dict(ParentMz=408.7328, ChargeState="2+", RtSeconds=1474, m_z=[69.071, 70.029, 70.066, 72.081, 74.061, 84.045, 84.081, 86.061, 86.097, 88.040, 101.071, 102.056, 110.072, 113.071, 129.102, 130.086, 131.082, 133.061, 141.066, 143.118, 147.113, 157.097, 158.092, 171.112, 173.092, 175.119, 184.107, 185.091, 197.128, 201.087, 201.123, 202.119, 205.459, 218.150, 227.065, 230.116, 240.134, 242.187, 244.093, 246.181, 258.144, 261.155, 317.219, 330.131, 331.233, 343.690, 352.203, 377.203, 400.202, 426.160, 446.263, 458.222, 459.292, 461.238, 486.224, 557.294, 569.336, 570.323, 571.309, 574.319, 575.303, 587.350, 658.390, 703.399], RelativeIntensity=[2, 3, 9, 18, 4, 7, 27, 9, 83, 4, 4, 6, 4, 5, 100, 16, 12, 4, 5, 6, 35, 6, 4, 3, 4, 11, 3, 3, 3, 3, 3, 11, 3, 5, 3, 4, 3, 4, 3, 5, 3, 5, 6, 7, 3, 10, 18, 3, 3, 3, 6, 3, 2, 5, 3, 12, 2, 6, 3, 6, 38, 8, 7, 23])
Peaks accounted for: 147.113 = y1 +K | 218.150 = y2 +A | 331.233 = y3 +I | 459.292 = y4 +Q | 587.350 = y5 +Q | 658.390 = y6 +A | 230.116 = b2 +[Carbamidomethyl]-TA | 129.102 = y1-H2O | 130.086 = y1-NH3 | 201.123 = y2-NH3 | 570.323 = y5-NH3 | 131.082 = a1 | 202.119 = a2 | 74.061 = Imm-T | 84.045 = Imm-Q-NH3 | 84.081 = Imm-K-NH3 | 86.097 = Imm-L/I | 101.071 = Imm-Q
Proposed peptides:
  [Carbamidomethyl]-TAQQIAK, probability 0.85
PTMs: carbamidomethylation on the N-terminus; Precursor error: +1.1 ppm; Matched intensity: 54%; Bonds covered: 6 of 6; Measured neutral mass: 815.451 Da; Order taken from the database: none

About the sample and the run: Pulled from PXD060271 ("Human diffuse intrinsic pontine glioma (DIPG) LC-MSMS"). In terms of species, the sample is from Homo sapiens. Proteins were subjected to digestion with trypsin. The peptide ions were fragmented by HCD; the mass spectrometer was Q Exactive HF.